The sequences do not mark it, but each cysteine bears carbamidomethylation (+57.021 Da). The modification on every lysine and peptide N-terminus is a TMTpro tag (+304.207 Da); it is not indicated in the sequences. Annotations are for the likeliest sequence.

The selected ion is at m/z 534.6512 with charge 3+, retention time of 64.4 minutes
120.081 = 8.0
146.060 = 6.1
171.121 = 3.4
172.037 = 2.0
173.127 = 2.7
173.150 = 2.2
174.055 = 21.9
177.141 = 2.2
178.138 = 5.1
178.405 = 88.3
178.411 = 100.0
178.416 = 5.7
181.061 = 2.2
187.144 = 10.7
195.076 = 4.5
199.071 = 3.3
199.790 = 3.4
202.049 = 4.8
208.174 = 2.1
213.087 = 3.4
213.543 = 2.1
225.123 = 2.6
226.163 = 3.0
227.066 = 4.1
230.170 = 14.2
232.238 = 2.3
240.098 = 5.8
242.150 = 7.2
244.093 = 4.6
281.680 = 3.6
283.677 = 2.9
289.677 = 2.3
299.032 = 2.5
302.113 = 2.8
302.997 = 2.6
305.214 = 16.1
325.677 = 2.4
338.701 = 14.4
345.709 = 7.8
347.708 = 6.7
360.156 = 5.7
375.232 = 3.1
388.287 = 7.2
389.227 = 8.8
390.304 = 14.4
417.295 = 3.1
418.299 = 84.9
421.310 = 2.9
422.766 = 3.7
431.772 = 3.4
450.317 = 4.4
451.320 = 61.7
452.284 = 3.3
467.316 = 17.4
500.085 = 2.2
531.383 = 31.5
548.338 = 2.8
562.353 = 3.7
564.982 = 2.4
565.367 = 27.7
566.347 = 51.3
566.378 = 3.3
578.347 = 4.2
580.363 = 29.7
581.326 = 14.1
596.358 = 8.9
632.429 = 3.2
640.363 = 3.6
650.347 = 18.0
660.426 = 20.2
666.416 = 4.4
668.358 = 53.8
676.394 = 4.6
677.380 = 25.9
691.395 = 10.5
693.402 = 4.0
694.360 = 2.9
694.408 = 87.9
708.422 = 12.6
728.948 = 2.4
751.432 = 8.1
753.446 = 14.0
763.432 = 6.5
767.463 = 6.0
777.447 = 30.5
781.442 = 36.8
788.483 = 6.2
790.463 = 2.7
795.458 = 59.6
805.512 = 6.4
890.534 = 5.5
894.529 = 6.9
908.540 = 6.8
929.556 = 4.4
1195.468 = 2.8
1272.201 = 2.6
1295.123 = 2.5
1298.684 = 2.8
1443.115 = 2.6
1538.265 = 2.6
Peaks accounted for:
451.320: y1 +K
226.163: y1 2+
566.347: y2 +D
283.677: y2 2+
347.708: y3 2+ +Q
418.299: b1 +I
565.367: b2 +F
694.408: b3 +E
795.458: b4 +T
908.540: b5 +L
548.338: y2-H2O
677.380: y3-NH3
338.701: y3-H2O 2+
790.463: y4-NH3
676.394: b3-H2O
777.447: b4-H2O
890.534: b5-H2O
390.304: a1
666.416: a3
767.463: a4
120.081: Imm-F
305.214: intact tag
Sequence: IFETLQDK 99%
Mods: only the fixed ones
Elemental formula: C61[13C]14H122N12[15N]4O21
Monoisotopic mass: 1600.9322 Da
Mass error: -0.2 ppm
Backbone bonds with an ion: 7 of 7
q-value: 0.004
Source protein: Tuftelin-interacting protein 11 (TFIP11, Q9UBB9)
Position in protein: 403-410
Organism: Homo sapiens
Neutral mass: 1600.932 Da

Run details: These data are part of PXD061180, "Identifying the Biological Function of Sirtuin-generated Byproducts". Organism: Homo sapiens. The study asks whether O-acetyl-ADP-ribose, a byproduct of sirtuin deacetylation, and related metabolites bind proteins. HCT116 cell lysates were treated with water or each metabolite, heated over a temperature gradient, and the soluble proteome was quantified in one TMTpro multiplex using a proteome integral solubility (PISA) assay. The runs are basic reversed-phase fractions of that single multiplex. The digest was prepared with trypsin. Acquired on Orbitrap Fusion Lumos with HCD.